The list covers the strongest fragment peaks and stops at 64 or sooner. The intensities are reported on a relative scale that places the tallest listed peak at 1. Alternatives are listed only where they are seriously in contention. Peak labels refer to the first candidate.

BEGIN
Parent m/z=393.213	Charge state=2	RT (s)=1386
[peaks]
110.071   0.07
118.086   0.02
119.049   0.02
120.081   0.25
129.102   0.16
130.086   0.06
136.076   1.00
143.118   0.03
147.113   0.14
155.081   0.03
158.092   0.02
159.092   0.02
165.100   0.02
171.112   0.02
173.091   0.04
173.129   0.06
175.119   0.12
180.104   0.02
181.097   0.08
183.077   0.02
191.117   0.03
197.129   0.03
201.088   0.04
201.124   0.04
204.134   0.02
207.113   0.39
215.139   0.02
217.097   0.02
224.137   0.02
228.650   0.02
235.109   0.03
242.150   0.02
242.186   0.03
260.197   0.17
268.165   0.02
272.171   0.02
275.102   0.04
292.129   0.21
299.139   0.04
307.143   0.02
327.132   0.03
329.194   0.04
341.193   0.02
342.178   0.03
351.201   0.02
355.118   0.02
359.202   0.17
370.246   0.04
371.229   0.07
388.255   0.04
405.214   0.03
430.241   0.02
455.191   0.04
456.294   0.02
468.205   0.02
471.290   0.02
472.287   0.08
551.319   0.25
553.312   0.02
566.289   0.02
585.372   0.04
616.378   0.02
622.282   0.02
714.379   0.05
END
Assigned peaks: 120.081 = immonium F | 129.102 = y(1)-18 | 130.086 = y(1)-17 | 136.076 = immonium Y | 143.118 = int(LG-28) | 147.113 = y(1) | 171.112 = int(LG) | 207.113 = a(2) | 217.097 = b(2)-18 | 235.109 = b(2) | 405.214 = int(FLGS) | 551.319 = y(5) | 714.379 = y(6)
Best hit: AYFLGSK (confidence 0.40); alternatively SFGLFSK (confidence 0.15)
The fragments do not clearly separate these candidates.

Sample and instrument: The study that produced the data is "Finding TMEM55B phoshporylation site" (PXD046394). Taxonomy: Homo sapiens. Recorded for this sample: strain: U2OS; material: cells; genotype: TMEM55B wild type-GFP expression (adenovirus); extract: GFP pull-down, gel band, chymotrypsin digest. Measured on Orbitrap Fusion Lumos (HCD).